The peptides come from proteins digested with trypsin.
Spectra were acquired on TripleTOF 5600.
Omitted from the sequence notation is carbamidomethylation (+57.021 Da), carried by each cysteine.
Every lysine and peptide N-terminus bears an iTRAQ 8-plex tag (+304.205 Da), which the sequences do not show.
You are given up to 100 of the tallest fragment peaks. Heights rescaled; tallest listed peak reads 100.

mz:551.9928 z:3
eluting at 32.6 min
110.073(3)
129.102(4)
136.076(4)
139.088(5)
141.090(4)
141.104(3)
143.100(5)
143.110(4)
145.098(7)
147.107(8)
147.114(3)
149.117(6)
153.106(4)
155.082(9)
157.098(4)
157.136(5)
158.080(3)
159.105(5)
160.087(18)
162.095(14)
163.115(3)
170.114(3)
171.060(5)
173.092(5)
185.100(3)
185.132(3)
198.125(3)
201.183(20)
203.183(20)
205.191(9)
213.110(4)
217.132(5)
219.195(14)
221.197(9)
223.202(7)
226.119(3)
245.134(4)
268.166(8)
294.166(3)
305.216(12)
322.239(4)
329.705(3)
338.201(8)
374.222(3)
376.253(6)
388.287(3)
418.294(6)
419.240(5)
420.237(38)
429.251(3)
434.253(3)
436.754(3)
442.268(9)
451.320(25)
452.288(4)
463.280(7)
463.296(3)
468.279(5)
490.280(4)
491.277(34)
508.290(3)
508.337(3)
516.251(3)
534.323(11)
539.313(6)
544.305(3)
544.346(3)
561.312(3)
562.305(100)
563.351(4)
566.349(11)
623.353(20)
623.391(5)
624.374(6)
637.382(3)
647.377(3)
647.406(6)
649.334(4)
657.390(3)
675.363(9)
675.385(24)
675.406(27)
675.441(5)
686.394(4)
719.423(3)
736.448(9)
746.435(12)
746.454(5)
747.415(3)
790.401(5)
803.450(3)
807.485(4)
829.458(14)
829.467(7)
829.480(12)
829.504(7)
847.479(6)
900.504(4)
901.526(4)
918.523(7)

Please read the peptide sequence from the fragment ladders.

The precursor at m/z 551.9928 with charge 3+ has a neutral mass of 1652.957 Da.

From a start of water plus a proton (19.018), the y ions read from the C-terminal end:
y1 451.320: +432.302 = K(+304.21)
y2 566.349: +115.029 = D
y4 736.448: +170.099 = a mass that would fit A + V, or G + L/I
y5 807.485: +71.037 = A
MH+ - last y ion: 846.48 = a gap, left open

b ions, from the N-terminus, starting at a proton (1.007):
b1 420.237: +419.230 = D with the terminal +304.21
b2 491.277: +71.040 = A
b3 562.305: +71.028 = A
b4 675.406: +113.101 = L/I
b5 746.435: +71.029 = A
b6 847.479: +101.044 = T
b7 918.523: +71.044 = A

The steps fix DAALATA{170.099}DK, where a mass stands for residues that they leave open. L stands for leucine or isoleucine, which have the same mass.

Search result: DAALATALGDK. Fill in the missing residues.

170.099 Da is LG, whose residues add up to 170.106.
Calculated mass 1652.956 Da; observed 1652.957 Da.

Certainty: 99%
Marked peaks:
451.320	y1+ +K
566.349	y2+ +D
736.448	y4+ +LG
807.485	y5+ +A
420.237	b1+ +D
491.277	b2+ +A
562.305	b3+ +A
675.406	b4+ +L
746.435	b5+ +A
847.479	b6+ +T
918.523	b7+ +A
719.423	y4-NH3+
544.305	b3-H2O+
657.390	b4-H2O+
829.467	b6-H2O+
900.504	b7-H2O+
463.280	a2+
534.323	a3+
647.406	a4+